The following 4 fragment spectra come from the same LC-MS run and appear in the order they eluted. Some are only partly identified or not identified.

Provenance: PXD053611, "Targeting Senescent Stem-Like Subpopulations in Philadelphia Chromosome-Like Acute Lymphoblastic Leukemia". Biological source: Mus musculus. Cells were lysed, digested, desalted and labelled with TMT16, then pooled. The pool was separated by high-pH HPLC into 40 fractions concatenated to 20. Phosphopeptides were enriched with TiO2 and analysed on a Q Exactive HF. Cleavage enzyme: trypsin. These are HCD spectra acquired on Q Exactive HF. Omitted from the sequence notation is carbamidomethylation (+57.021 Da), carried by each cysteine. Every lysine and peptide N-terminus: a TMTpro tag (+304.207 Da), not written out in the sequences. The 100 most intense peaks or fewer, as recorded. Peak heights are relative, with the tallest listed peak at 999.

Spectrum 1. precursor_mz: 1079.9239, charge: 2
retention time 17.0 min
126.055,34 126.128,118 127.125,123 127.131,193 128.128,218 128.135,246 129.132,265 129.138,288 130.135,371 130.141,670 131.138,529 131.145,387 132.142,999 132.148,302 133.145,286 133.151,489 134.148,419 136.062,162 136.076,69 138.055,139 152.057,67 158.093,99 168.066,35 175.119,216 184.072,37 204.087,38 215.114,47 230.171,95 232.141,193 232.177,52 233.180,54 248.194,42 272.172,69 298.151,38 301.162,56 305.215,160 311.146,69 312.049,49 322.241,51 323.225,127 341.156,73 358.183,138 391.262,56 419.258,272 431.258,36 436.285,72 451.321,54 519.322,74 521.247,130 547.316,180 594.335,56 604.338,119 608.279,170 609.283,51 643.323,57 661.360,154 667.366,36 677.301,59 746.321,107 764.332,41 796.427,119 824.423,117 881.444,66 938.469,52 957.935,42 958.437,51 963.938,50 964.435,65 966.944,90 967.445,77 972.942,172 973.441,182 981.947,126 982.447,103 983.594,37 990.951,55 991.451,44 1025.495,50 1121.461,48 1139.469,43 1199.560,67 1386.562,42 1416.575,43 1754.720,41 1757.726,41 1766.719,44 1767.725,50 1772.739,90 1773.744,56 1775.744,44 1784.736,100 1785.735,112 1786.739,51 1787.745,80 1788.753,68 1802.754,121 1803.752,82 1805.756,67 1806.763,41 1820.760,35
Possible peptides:
1) NQGGYGGSSSS[Phospho]SSYGS[Phospho]GR, probability 55%
2) NQGGYGGSSSSS[Phospho]SYGS[Phospho]GR, probability 25%
3) NQGGYGGSSS[Phospho]SSSYGS[Phospho]GR, probability 10%
Observed mass: 2157.833 Da
Ion assignments for the first candidate: 132.142: reporter ion, 130.141: reporter ion, 131.138: reporter ion, 133.151: reporter ion, 134.148: reporter ion, 131.145: reporter ion, 130.135: reporter ion, 132.148: reporter ion, 129.138: reporter ion, 133.145: reporter ion, 419.258: b1, 129.132: reporter ion, 128.135: reporter ion, 128.128: reporter ion, 175.119: y1, 127.131: reporter ion, 232.141: y2, 547.316: b2, 608.279: y6-H3PO4, 305.215: tag ion, 661.360: b4, 358.183: y4-H3PO4, 521.247: y5-H3PO4, 127.125: reporter ion, 604.338: b3, 796.427: a5, 126.128: reporter ion, 824.423: b5, 158.093: y1-NH3, 519.322: a2, 136.076: imm(Y), 1199.560: b10, 881.444: b6, 391.262: a1, 301.162: y3-H3PO4, 938.469: b7, 609.283: y6-H3PO4 M+1, 1025.495: b8, 215.114: y2-NH3

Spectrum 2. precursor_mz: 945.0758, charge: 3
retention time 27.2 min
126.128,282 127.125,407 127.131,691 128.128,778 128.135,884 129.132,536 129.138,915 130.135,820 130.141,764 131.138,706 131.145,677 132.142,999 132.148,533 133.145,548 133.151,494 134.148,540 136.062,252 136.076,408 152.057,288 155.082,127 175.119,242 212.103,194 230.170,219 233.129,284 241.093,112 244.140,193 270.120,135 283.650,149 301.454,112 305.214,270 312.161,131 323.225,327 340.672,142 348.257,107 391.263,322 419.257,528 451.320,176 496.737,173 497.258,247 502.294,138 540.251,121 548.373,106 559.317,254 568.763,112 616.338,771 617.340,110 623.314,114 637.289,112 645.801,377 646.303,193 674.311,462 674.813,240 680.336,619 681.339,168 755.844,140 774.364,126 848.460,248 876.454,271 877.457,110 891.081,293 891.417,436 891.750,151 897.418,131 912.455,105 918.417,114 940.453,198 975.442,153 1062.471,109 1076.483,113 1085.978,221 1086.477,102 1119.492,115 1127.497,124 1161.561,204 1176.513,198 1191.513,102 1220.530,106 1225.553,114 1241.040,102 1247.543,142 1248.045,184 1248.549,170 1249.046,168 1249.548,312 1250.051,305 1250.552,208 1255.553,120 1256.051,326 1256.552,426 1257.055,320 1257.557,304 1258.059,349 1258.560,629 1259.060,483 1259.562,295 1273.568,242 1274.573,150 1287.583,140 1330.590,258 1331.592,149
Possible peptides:
1) NM[Oxidation]GGPYGGGNYGPGGSGGSGGYGGRS[Phospho]R, probability 99%
Mods: oxidation on M2 and phosphorylation on S26
Mass error: +2.1 ppm
Taxon: Mus musculus
Observed mass: 2832.206 Da
Ion assignments: 132.142: reporter ion, 129.138: reporter ion, 128.135: reporter ion, 130.135: reporter ion, 128.128: reporter ion, 616.338: b4-CH4SO, 130.141: reporter ion, 131.138: reporter ion, 127.131: reporter ion, 131.145: reporter ion, 680.336: b4, 133.145: reporter ion, 134.148: reporter ion, 129.132: reporter ion, 132.148: reporter ion, 419.257: b1, 133.151: reporter ion, 674.311: y16-H3PO4^2+, 136.076: imm(Y), 127.125: reporter ion, 645.801: y15-H3PO4^2+, 391.263: a1, 126.128: reporter ion, 876.454: b6-CH4SO, 305.214: tag ion, 559.317: b3-CH4SO, 175.119: y1, 674.813: y16-H3PO4^2+ M+1, 1161.561: b10-CH4SO, 940.453: b6, 212.103: int(GGP), 244.140: y2-H3PO4, 646.303: y15-H3PO4^2+ M+1, 496.737: y11-H3PO4^2+, 681.339: b4 M+1, 755.844: y17-H3PO4^2+, 502.294: b2-CH4SO, 540.251: y12-H3PO4^2+, 623.314: b3, 1225.553: b10, 568.763: y13-H3PO4^2+, 877.457: b6-CH4SO M+1, 617.340: b4-CH4SO M+1, 912.455: a6

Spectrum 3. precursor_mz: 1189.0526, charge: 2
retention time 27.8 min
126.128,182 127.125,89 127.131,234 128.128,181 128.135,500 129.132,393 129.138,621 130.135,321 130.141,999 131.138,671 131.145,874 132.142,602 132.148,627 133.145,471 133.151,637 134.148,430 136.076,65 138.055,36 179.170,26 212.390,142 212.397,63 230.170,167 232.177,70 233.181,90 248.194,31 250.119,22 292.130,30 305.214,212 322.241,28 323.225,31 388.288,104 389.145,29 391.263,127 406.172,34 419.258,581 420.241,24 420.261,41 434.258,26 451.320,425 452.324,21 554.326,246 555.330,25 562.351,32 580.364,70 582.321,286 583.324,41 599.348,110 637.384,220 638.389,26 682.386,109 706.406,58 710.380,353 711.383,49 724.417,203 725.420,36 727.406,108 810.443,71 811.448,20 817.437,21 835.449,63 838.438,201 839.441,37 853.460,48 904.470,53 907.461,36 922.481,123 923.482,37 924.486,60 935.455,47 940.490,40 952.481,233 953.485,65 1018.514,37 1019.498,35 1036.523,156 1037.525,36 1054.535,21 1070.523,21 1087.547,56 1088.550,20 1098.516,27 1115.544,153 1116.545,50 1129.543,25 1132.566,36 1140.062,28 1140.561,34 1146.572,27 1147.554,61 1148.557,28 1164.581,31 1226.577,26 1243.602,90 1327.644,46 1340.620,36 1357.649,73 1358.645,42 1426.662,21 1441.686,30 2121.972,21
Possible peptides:
1) NYQQNYQNS[Phospho]ESGEK, probability 99%
Mods: phosphorylation on S9
Mass error: +1.1 ppm
Taxon: Mus musculus
Observed mass: 2376.091 Da
Ion assignments: 130.141: reporter ion, 131.145: reporter ion, 131.138: reporter ion, 133.151: reporter ion, 132.148: reporter ion, 129.138: reporter ion, 132.142: reporter ion, 419.258: b1, 128.135: reporter ion, 133.145: reporter ion, 134.148: reporter ion, 451.320: y1, 129.132: reporter ion, 710.380: b3, 130.135: reporter ion, 582.321: b2, 554.326: a2, 127.131: reporter ion, 952.481: b5, 637.384: y3, 305.214: tag ion, 724.417: y4, 838.438: b4, 126.128: reporter ion, 128.128: reporter ion, 1036.523: y7-H3PO4, 1115.544: b6, 391.263: a1, 922.481: y6-H3PO4, 682.386: a3, 1243.602: b7, 127.125: reporter ion, 1357.649: b8, 810.443: a4, 580.364: y2, 953.485: b5 M+1, 136.076: imm(Y), 835.449: y5-H2O, 924.486: a5, 706.406: y4-H2O, 1087.547: a6, 1116.545: b6 M+1, 711.383: b3 M+1, 853.460: y5, 935.455: b5-NH3, 1327.644: y9-H3PO4, 1358.645: b8 M+1, 420.261: b1 M+1, 583.324: b2 M+1, 923.482: y6-H3PO4 M+1, 839.441: b4 M+1, 725.420: y4 M+1, 1037.525: y7-H3PO4 M+1, 1340.620: b8-NH3, 1140.561: precursor-H3PO4^2+ M+1, 406.172: int(QNY), 562.351: y2-H2O, 1164.581: y8-H3PO4, 1441.686: y10-H3PO4, 292.130: int(YQ), 1140.062: precursor-H3PO4^2+, 1098.516: b6-NH3, 1226.577: b7-NH3, 638.389: y3 M+1, 555.330: a2 M+1, 1426.662: b9-H3PO4, 452.324: y1 M+1, 1088.550: a6 M+1, 811.448: a4 M+1

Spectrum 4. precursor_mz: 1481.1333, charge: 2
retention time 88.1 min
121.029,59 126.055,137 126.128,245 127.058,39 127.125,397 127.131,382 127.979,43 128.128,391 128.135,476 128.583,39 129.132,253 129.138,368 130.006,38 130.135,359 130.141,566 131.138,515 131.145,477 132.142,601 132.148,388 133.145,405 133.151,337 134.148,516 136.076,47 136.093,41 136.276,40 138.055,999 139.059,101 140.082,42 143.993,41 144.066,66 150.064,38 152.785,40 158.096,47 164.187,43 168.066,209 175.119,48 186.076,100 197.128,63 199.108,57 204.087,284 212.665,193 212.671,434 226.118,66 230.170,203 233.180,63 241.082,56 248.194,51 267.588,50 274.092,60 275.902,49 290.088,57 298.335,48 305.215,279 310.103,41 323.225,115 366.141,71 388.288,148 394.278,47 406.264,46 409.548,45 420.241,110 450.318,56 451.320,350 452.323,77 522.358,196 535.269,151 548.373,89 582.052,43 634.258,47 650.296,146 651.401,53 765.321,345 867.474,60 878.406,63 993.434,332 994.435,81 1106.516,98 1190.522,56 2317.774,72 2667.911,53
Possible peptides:
1) DDDDIDLFGS[Phospho]DDEEESEEAK, probability 95%
Mods: phosphorylation on S10
Mass error: +1.7 ppm
Observed mass: 2960.252 Da
Ion assignments: 132.142: reporter ion, 130.141: reporter ion, 134.148: reporter ion, 131.138: reporter ion, 131.145: reporter ion, 128.135: reporter ion, 133.145: reporter ion, 127.125: reporter ion, 128.128: reporter ion, 132.148: reporter ion, 127.131: reporter ion, 129.138: reporter ion, 130.135: reporter ion, 451.320: y1, 765.321: b4, 133.151: reporter ion, 993.434: b6, 305.215: tag ion, 129.132: reporter ion, 126.128: reporter ion, 522.358: y2, 535.269: b2, 650.296: b3, 420.241: b1, 1106.516: b7, 994.435: b6 M+1, 452.323: y1 M+1, 878.406: b5, 867.474: y5, 651.401: y3